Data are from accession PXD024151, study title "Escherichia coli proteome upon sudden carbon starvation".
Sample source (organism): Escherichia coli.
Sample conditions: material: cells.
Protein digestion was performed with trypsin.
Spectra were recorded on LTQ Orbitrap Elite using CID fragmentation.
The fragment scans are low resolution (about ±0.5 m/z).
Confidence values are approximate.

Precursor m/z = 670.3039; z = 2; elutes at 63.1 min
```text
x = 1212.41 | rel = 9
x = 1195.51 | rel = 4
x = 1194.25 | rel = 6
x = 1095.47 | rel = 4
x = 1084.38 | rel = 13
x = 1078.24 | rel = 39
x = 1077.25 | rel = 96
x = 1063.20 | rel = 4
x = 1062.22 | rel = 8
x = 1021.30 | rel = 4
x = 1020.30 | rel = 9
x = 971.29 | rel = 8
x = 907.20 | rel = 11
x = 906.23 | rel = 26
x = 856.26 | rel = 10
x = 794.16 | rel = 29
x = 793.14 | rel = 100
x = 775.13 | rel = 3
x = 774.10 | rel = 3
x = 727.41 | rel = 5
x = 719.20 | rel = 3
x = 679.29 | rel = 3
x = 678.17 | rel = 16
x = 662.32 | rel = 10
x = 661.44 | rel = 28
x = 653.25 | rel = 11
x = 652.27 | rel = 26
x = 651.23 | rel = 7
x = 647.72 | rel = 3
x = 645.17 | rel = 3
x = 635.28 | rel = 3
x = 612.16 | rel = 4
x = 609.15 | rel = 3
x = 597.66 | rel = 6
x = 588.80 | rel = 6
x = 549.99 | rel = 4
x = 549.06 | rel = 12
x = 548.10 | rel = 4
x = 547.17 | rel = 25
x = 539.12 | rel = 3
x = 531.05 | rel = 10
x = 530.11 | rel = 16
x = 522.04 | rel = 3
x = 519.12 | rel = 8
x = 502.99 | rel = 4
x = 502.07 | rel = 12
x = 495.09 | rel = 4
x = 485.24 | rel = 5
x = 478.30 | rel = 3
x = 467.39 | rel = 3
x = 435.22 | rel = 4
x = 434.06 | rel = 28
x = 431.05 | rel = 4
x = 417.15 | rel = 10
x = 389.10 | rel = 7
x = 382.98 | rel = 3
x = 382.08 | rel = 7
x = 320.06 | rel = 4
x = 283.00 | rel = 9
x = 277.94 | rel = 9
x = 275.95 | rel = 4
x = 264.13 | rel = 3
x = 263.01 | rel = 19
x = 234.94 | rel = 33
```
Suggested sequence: YVGNIDEDGVCR [secure, 99%]
PTMs: none
Formula: C55H86N16O21S
Monoisotopic mass: 1338.5874 Da
Error: +4.4 ppm
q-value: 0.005
Protein: Bifunctional aspartokinase/homoserine dehydrogenase 1 (thrA, P00561)
Species: Escherichia coli
Neutral mass: 1338.593 Da
Order not shown by the fragments: N4-I5, D8-V10, C11-R12
Peak labels:
```text
x = 1212.41 | rel = 9 | label = ?
x = 1195.51 | rel = 4 | label = ?
x = 1194.25 | rel = 6 | label = ?
x = 1095.47 | rel = 4 | label = ?
x = 1084.38 | rel = 13 | label = ?
x = 1078.24 | rel = 39 | label = y10 isotope
x = 1077.25 | rel = 96 | label = y10
x = 1063.20 | rel = 4 | label = b10 isotope
x = 1062.22 | rel = 8 | label = b10
x = 1021.30 | rel = 4 | label = y9 isotope
x = 1020.30 | rel = 9 | label = y9
x = 971.29 | rel = 8 | label = ?
x = 907.20 | rel = 11 | label = ?
x = 906.23 | rel = 26 | label = y8 or b8
x = 856.26 | rel = 10 | label = ?
x = 794.16 | rel = 29 | label = y7 isotope
x = 793.14 | rel = 100 | label = y7
x = 775.13 | rel = 3 | label = ?
x = 774.10 | rel = 3 | label = b7-NH3
x = 727.41 | rel = 5 | label = ?
x = 719.20 | rel = 3 | label = ?
x = 679.29 | rel = 3 | label = y6 isotope
x = 678.17 | rel = 16 | label = y6
x = 662.32 | rel = 10 | label = ?
x = 661.44 | rel = 28 | label = prec-H2O++
x = 653.25 | rel = 11 | label = ?
x = 652.27 | rel = 26 | label = ?
x = 651.23 | rel = 7 | label = ?
x = 647.72 | rel = 3 | label = ?
x = 645.17 | rel = 3 | label = b6-NH3
x = 635.28 | rel = 3 | label = ?
x = 612.16 | rel = 4 | label = ?
x = 609.15 | rel = 3 | label = ?
x = 597.66 | rel = 6 | label = ?
x = 588.80 | rel = 6 | label = y11++
x = 549.99 | rel = 4 | label = y5 isotope
x = 549.06 | rel = 12 | label = y5
x = 548.10 | rel = 4 | label = b5 isotope
x = 547.17 | rel = 25 | label = b5
x = 539.12 | rel = 3 | label = y10++
x = 531.05 | rel = 10 | label = ?
x = 530.11 | rel = 16 | label = b5-NH3
x = 522.04 | rel = 3 | label = ?
x = 519.12 | rel = 8 | label = a5
x = 502.99 | rel = 4 | label = ?
x = 502.07 | rel = 12 | label = ?
x = 495.09 | rel = 4 | label = ?
x = 485.24 | rel = 5 | label = ?
x = 478.30 | rel = 3 | label = ?
x = 467.39 | rel = 3 | label = ?
x = 435.22 | rel = 4 | label = ?
x = 434.06 | rel = 28 | label = y4 or b4
x = 431.05 | rel = 4 | label = ?
x = 417.15 | rel = 10 | label = y4-NH3 or b4-NH3
x = 389.10 | rel = 7 | label = ?
x = 382.98 | rel = 3 | label = ?
x = 382.08 | rel = 7 | label = ?
x = 320.06 | rel = 4 | label = b3
x = 283.00 | rel = 9 | label = ?
x = 277.94 | rel = 9 | label = y2
x = 275.95 | rel = 4 | label = ?
x = 264.13 | rel = 3 | label = ?
x = 263.01 | rel = 19 | label = b2
x = 234.94 | rel = 33 | label = a2
```